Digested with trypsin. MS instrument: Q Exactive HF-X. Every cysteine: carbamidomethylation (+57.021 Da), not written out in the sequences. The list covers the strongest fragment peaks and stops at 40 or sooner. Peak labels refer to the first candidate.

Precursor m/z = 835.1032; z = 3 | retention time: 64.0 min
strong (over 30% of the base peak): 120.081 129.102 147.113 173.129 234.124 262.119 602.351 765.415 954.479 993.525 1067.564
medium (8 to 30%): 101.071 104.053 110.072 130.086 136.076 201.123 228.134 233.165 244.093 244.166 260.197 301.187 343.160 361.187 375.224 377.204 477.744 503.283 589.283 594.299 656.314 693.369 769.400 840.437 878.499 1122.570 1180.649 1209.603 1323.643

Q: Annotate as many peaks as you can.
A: 147.11 = y1, 260.20 = y2, 375.22 = y3, 503.28 = y4, 602.35 = y5, 765.42 = y6, 878.50 = y7, 993.53 = y8, 1122.57 = y9, 1209.60 = y10, 1323.64 = y11, 262.12 = b2, 361.19 = b3, 656.31 = b6, 769.40 = b7, 840.44 = b8, 954.48 = b9, 477.74 = b9 2+, 1067.56 = b10, 1180.65 = b11, 129.10 = y1-H2O, 130.09 = y1-NH3, 234.12 = a2, 228.13 = int(NI), 244.09 = int(QD), 343.16 = int(VQD), 101.07 = imm. Q, 110.07 = imm. H, 120.08 = imm. F, 136.08 = imm. Y

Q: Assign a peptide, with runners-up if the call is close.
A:
1. NFVASHIANILNSEDLYVQDLK (confident)